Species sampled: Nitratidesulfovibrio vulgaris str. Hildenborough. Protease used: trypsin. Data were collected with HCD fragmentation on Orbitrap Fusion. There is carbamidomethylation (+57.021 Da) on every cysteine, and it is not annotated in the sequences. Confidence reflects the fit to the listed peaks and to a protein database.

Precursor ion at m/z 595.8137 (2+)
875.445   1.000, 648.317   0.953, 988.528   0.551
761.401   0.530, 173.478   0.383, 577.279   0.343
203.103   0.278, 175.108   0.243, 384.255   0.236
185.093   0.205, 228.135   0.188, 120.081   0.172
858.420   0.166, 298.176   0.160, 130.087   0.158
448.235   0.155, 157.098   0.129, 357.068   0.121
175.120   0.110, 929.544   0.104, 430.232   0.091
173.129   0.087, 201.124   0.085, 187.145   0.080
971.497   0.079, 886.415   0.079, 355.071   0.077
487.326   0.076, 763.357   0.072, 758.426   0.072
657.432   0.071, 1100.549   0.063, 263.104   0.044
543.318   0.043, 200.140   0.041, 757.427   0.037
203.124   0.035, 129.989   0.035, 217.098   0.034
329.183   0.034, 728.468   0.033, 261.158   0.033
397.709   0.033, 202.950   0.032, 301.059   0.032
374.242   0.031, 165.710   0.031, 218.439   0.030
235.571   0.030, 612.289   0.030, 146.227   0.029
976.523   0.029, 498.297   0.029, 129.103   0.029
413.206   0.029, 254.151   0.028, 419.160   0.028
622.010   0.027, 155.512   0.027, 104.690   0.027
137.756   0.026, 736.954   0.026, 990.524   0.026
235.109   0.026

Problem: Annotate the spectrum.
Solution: 175.12 y1, 448.24 y3, 577.28 y4, 648.32 y5, 761.40 y6, 875.45 y7, 988.53 y8, 203.10 b2, 430.23 b4, 543.32 b5, 858.42 y7-NH3, 971.50 y8-NH3, 185.09 b2-H2O, 298.18 b3-H2O, 413.21 b4-NH3, 175.11 a2, 200.14 int(LN-CO), 228.14 int(LN), 329.18 int(TLN)

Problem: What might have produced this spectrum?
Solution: TTLNLAECIR
How sure: 0.99
Further peaks fit a co-eluting peptide: FDSNAAVLLNK [z=2] - 261.16 y2, 263.10 b2, 374.24 y3, 487.33 y4, 657.43 y6, 728.47 y7, 929.54 y9